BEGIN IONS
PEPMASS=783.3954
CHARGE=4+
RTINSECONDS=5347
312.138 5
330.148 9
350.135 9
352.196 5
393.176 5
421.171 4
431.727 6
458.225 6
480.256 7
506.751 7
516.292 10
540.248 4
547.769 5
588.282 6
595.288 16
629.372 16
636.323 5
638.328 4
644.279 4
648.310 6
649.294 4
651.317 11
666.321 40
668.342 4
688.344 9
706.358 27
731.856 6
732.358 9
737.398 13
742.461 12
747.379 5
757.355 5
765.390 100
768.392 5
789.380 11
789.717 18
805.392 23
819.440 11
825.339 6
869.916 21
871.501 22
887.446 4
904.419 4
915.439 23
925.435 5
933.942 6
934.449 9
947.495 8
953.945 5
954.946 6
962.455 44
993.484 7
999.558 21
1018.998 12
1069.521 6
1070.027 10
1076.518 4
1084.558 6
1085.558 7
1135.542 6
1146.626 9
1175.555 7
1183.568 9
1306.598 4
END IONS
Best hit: THLQDAVPMTLGQEFSGYTHQIAMGIER (probable)
Mods: none; Molecular formula: C136H212N38O43S2; Precursor mass error: +16.4 ppm; Cleavages seen: 14 of 27; Order taken from the database: T1-L3, G17-R28
Matched peaks: 688.344: y12^2, 731.856: y13^2, 805.392: y14^2, 869.916: y15^2, 933.942: y16^2, 962.455: y17^2, 1018.998: y18^2, 1069.521: y19^2, 1183.568: y21^2, 789.380: y21^3, 352.196: b3, 480.256: b4, 595.288: b5, 666.321: b6, 765.390: b7, 431.727: b8^2, 993.484: b9, 547.769: b10^2, 588.282: y5-17, 651.317: y11-17^2, 925.435: y16-17^2, 953.945: y17-17^2, 648.310: b6-18, 649.294: b6-17, 747.379: b7-18, 1076.518: b10-18, 638.328: a6, 737.398: a7, 312.138: internal-PMT-18, 330.148: internal-PMT, 421.171: internal-EFSG, 732.358: y13^2+i, 789.717: y21^3+i, 934.449: y16^2+i, 1070.027: y19^2+i

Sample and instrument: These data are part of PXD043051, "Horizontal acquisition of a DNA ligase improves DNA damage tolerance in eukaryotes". Sampled organism(s): Adineta vaga. For digestion, trypsin was used. Acquired on timsTOF Pro.